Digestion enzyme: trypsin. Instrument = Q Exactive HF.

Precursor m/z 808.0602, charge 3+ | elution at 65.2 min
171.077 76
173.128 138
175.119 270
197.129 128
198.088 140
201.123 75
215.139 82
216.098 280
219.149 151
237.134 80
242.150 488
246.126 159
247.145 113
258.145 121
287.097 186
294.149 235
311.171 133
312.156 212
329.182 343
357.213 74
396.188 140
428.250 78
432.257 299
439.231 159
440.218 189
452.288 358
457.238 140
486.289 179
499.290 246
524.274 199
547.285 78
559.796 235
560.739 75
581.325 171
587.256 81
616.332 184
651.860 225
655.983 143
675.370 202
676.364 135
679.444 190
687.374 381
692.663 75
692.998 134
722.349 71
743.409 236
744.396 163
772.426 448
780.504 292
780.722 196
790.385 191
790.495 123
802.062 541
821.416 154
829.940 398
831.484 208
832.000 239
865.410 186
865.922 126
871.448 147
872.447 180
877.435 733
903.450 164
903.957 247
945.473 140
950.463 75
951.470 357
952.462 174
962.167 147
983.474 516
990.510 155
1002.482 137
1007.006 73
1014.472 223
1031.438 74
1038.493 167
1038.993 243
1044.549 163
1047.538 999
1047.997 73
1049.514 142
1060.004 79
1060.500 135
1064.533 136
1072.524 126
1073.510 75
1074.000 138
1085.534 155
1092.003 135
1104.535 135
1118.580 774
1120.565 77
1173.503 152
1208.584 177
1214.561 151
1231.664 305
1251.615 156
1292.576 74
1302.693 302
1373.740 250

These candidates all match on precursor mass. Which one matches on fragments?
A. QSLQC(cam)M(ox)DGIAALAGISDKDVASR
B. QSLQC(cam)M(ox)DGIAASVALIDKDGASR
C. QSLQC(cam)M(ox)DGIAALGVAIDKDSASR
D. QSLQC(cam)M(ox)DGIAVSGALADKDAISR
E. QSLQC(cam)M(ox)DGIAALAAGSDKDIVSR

Choice A (QSLQC(cam)M(ox)DGIAALAGISDKDVASR). b and y ions matched in the spectrum: 23 for A, 14 for B, 16 for C, 12 for D and 18 for E.

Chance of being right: 0.99
Assignments:
173.128 → internal SL-CO
175.119 → y1
198.088 → b2-H2O
201.123 → internal SL
216.098 → b2
242.150 → internal LQ
258.145 → internal GIS
311.171 → b3-H2O
312.156 → b3-NH3
329.182 → b3
432.257 → y4
440.218 → b4-NH3
457.238 → b4
524.274 → y10(2+)
547.285 → y5
559.796 → y11(2+)
616.332 → y12(2+)
651.860 → y13(2+)
675.370 → y6
687.374 → y14(2+)
772.426 → y16(2+)
802.062 → parent-H2O(3+)
821.416 → y17-NH3(2+)
829.940 → y17(2+)
877.435 → y8
903.450 → y18(2+)
903.957 → y18(2+) 13C
951.470 → y19-CH4SO(2+)
983.474 → y19(2+)
990.510 → y9
1031.438 → b9-H2O
1038.493 → y20-H2O(2+)
1038.993 → y20-NH3(2+)
1047.538 → y10
1118.580 → y11
1173.503 → b11-H2O
1231.664 → y12
1302.693 → y13
1373.740 → y14